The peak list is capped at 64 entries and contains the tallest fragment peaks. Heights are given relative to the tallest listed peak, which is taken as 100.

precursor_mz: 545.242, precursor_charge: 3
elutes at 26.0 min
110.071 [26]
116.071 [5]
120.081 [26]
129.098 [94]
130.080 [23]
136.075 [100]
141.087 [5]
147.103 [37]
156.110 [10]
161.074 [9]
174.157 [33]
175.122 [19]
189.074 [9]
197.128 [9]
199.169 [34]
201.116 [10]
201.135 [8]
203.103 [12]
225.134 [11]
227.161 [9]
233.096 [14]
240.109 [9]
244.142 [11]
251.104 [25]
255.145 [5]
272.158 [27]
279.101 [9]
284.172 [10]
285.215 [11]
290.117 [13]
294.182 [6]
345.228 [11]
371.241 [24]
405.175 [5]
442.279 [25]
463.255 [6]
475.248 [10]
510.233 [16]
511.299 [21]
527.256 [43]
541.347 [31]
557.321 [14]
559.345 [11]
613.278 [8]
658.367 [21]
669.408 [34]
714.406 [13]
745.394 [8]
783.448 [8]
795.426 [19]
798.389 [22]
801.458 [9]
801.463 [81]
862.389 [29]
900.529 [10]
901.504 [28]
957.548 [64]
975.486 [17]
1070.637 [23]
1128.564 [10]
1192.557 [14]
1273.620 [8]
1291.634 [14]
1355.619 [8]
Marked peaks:
110.071  imm. H
136.075  imm. Y
175.122  y1+
251.104  a2+
279.101  b2+
371.241  y3+
557.321  y4+
658.367  y5+
795.426  y6+
1128.564  y9-CH4SO+
1192.557  y9+
1355.619  y10+
Putative IDs:
1) YDYSM[Oxidation]YHTWPVR [99%]
Elemental formula: C76H100N18O21S | Matched intensity: 22% | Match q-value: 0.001 | Precursor neutral mass: 1632.704 Da | Order not shown by the fragments: Y1-D2, S4-Y6, P10-V11

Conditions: The proteins were cleaved with trypsin.